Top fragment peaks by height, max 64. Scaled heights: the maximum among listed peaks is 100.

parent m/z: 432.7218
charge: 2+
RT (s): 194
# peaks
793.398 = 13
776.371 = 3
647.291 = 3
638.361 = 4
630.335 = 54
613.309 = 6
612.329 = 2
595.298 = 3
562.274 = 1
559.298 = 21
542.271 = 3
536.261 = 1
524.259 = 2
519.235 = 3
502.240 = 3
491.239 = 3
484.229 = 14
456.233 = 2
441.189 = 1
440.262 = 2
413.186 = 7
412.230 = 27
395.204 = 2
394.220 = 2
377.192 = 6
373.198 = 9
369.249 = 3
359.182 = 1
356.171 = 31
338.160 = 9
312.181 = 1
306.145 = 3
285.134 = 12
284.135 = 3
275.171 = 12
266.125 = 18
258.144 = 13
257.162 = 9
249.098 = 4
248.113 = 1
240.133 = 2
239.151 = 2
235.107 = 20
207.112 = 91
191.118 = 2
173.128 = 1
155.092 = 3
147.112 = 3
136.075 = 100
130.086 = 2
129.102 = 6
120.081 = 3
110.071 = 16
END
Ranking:
1. AYAFHQK [99%]
Precursor error: +0.1 ppm | Intensity explained: 86% | Measured neutral mass: 863.429 Da
Labelled peaks: {"147.112": "y1", "275.171": "y2", "412.230": "y3", "559.298": "y4", "630.335": "y5", "793.398": "y6", "235.107": "b2", "306.145": "b3", "129.102": "y1-H2O", "130.086": "y1-NH3", "257.162": "y2-H2O", "258.144": "y2-NH3", "394.220": "y3-H2O", "395.204": "y3-NH3", "542.271": "y4-NH3", "613.309": "y5-NH3", "776.371": "y6-NH3", "207.112": "a2", "266.125": "HQ internal", "285.134": "FH internal", "356.171": "AFH internal", "484.229": "AFHQ internal", "519.235": "YAFH internal", "110.071": "imm(H)", "120.081": "imm(F)", "136.075": "imm(Y)"}

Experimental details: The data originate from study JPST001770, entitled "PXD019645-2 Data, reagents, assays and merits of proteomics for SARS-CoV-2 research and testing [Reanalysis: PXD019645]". Protease: trypsin. Run on Orbitrap Fusion Lumos.